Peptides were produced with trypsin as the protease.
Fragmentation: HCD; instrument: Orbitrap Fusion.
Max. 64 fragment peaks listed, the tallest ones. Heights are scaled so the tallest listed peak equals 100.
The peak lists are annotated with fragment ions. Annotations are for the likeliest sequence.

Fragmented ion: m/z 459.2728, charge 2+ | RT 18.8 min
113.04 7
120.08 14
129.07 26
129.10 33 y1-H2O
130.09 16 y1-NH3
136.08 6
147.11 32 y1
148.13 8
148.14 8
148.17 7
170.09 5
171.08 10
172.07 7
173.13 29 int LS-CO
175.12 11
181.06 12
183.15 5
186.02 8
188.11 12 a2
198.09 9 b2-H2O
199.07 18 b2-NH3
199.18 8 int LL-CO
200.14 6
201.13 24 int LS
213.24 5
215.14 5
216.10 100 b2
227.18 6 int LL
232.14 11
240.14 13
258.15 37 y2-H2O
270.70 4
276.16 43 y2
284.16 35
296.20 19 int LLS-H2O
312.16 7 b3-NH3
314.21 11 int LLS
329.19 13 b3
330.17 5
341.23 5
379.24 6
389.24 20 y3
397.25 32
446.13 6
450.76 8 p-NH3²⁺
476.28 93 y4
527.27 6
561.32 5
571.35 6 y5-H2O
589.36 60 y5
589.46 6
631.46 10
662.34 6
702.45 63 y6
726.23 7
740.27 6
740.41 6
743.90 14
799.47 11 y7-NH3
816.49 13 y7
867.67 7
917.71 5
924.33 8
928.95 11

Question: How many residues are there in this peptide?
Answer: It has 8 residues.

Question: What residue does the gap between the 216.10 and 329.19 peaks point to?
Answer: Gap: 113.09 | Match: leucine or isoleucine (L/I) | Residue mass: 113.08

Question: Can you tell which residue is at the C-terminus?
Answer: Lysine, i.e. K.

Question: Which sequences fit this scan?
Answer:
#1 TNLLSIEK - 0.99

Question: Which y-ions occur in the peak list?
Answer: y1, y2, y3, y4, y5, y6 and y7.

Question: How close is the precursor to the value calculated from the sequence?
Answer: Since the calculated m/z is 459.2687, the error works out to +8.8 ppm.